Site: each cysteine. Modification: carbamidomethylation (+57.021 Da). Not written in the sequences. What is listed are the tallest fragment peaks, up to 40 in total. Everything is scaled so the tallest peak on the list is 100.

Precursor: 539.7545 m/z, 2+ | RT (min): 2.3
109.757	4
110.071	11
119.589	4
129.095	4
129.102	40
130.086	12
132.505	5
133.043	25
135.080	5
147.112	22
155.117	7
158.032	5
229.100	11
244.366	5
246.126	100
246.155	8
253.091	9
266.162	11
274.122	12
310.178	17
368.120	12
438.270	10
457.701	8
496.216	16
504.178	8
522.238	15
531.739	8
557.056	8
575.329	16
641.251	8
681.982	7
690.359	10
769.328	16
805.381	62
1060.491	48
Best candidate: CLDDHKYK - 99%
Modifications: only the fixed ones
Formula: C46H71N13O15S
Precursor mass error: +2.9 ppm
Explained intensity: 72%
Order taken from the database: C1-L2
Fragment matches:
110.071: immonium H
129.102: y1-H2O
130.086: y1-NH3
133.043: a1
147.112: y1
246.126: a2
253.091: int(DH)
266.162: int(HK)
274.122: b2
310.178: y2
368.120: int(DDH)
438.270: y3
496.216: int(DDHK)
504.178: b4
575.329: y4
690.359: y5
769.328: b6
805.381: y6

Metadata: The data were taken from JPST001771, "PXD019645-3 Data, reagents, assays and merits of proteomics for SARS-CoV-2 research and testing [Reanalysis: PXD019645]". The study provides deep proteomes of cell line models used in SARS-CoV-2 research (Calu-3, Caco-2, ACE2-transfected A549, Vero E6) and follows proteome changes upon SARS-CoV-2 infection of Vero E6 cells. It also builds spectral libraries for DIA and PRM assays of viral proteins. Sample conditions: material: cells. The proteins were cleaved with trypsin. Instrument = Orbitrap Fusion Lumos.